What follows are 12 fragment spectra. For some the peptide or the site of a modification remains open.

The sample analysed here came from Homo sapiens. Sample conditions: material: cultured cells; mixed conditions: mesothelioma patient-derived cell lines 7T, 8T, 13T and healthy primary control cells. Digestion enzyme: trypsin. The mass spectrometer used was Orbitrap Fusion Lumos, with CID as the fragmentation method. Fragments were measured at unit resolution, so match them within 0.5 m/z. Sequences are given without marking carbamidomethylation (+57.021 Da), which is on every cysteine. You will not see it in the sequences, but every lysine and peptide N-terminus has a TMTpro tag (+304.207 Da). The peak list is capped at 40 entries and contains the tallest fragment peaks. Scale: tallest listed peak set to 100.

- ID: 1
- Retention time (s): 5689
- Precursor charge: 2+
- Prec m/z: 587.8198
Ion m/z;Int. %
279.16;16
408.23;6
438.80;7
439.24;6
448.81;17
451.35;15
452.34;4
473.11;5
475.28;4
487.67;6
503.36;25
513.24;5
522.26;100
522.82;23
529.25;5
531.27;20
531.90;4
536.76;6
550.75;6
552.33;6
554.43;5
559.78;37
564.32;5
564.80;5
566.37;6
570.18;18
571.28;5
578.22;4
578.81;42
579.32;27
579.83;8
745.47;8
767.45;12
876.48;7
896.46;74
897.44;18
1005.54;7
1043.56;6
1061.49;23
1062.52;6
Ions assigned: {"896.46": "b5", "578.81": "parent-H2O(2+)", "503.36": "y4-H2O", "897.44": "b5+i", "279.16": "y2", "767.45": "b4", "408.23": "y3", "1043.56": "b6"}
Sequence: YEGIEFI 65%

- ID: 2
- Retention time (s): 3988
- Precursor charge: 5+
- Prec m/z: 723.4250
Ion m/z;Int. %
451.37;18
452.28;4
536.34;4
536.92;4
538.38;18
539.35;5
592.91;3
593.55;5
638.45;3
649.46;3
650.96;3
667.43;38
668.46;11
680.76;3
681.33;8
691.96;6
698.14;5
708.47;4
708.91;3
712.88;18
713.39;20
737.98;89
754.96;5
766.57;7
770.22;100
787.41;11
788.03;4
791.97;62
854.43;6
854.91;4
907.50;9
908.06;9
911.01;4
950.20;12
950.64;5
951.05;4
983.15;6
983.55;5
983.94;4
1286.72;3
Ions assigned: {"667.43": "y3", "713.39": "b4", "538.38": "y2", "451.37": "y1", "950.20": "b22(3+)", "668.46": "y3+i", "907.50": "b21(3+)", "766.57": "y4", "691.96": "b11(2+)", "539.35": "y2+i", "911.01": "y20(3+)", "452.28": "y1+i", "649.46": "y3-H2O"}
Sequence: VLVPGIPGHHAAIKPAPPQTEQVESK 90%
Monoisotopic mass: 3612.0973 Da
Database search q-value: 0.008
Protein's organism: Homo sapiens

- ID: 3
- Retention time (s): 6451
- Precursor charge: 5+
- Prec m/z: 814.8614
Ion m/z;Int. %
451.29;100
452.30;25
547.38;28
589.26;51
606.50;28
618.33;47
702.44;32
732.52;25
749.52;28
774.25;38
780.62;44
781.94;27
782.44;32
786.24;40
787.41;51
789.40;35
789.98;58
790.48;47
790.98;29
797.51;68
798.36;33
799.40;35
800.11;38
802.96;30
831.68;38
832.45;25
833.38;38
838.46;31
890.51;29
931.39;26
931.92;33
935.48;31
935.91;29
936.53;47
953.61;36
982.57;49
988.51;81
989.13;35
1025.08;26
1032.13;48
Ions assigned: -
Sequence: none found

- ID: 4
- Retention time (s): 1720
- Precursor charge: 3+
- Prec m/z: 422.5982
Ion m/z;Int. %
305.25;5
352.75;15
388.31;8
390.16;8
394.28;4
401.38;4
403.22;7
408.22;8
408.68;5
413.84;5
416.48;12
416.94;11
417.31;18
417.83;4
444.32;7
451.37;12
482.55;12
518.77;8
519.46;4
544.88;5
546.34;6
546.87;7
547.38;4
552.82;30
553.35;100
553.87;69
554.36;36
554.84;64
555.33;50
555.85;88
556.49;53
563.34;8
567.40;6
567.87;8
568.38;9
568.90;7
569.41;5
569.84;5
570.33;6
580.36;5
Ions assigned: -
Sequence: unassigned

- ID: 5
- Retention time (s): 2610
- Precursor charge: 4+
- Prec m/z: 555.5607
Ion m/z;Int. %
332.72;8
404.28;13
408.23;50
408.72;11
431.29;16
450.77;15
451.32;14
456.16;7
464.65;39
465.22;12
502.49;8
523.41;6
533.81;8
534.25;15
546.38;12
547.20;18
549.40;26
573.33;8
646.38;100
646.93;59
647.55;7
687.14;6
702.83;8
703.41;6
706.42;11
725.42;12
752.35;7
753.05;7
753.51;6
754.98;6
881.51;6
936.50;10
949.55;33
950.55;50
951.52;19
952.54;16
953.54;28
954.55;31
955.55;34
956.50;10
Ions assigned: {"646.38": "y9(2+) or y3-H2O", "408.23": "a1 or b4(2+)", "950.55": "y6-NH3", "464.65": "b5(2+)", "951.52": "y6-NH3+i", "431.29": "y9(3+)", "534.25": "y7(2+)", "702.83": "y10(2+)", "332.72": "y3(2+)", "573.33": "b2"}
Sequence: MHNQIPQVTSDGKR 70%

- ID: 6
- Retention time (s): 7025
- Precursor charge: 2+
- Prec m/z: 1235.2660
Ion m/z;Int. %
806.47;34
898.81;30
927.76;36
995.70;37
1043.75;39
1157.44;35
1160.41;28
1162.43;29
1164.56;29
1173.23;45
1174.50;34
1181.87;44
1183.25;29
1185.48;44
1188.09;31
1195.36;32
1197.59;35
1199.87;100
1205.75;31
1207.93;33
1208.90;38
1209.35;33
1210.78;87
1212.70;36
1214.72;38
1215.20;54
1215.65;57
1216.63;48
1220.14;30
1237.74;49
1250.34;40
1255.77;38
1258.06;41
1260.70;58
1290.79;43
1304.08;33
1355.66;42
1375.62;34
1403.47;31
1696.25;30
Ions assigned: -
Sequence: unknown

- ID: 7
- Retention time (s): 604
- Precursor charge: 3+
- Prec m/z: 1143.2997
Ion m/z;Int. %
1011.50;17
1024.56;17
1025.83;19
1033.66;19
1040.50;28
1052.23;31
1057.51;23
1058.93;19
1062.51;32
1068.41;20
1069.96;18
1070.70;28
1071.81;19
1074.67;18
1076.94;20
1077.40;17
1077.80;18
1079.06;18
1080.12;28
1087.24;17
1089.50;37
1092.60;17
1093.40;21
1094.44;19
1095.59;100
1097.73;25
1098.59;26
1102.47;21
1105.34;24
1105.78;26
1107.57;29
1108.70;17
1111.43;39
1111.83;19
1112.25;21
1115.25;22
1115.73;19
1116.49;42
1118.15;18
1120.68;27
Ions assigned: -
Sequence: unassigned

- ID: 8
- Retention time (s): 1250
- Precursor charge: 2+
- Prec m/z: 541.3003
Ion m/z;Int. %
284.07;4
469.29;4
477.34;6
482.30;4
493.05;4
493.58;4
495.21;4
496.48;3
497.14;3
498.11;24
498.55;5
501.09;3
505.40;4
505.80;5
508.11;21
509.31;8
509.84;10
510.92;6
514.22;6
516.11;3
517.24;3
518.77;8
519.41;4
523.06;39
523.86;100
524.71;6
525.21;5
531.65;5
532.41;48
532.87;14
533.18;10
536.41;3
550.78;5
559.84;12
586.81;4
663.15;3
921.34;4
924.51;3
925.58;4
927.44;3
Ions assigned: -
Sequence: no confident match

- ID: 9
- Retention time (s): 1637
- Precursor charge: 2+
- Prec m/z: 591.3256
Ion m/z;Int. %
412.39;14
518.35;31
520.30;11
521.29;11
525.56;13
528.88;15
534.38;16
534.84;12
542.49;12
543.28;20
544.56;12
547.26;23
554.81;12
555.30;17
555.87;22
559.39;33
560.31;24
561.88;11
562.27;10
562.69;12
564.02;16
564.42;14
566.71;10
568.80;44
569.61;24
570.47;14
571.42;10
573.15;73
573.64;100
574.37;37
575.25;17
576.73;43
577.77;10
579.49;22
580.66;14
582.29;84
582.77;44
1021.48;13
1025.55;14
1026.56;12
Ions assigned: -
Sequence: no reliable match

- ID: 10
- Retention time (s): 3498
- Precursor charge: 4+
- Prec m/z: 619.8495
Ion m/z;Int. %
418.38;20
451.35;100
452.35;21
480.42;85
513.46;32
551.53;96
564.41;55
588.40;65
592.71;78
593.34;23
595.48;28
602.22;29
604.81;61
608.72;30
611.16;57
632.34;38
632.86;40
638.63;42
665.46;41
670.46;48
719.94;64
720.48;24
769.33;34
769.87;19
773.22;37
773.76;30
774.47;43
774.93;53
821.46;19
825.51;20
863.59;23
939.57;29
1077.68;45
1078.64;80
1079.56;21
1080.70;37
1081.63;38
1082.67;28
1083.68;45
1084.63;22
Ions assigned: -
Sequence: no reliable match

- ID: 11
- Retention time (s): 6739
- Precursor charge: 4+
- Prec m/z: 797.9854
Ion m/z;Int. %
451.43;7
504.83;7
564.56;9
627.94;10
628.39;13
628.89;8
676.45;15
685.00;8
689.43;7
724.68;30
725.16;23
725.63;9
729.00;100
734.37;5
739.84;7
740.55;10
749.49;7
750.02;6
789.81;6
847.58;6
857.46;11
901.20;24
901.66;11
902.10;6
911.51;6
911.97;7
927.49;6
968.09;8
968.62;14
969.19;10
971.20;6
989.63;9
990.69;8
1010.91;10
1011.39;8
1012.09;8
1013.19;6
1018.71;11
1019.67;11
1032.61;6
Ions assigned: -
Sequence: none found

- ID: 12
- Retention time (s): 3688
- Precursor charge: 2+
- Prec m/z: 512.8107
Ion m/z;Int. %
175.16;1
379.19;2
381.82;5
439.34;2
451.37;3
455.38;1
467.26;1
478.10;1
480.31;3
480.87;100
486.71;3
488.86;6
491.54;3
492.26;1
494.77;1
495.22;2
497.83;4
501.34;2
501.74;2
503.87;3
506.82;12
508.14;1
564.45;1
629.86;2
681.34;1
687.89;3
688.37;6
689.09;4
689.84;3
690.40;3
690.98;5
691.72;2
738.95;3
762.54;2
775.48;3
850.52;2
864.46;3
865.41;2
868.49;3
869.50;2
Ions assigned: -
Sequence: no peptide assigned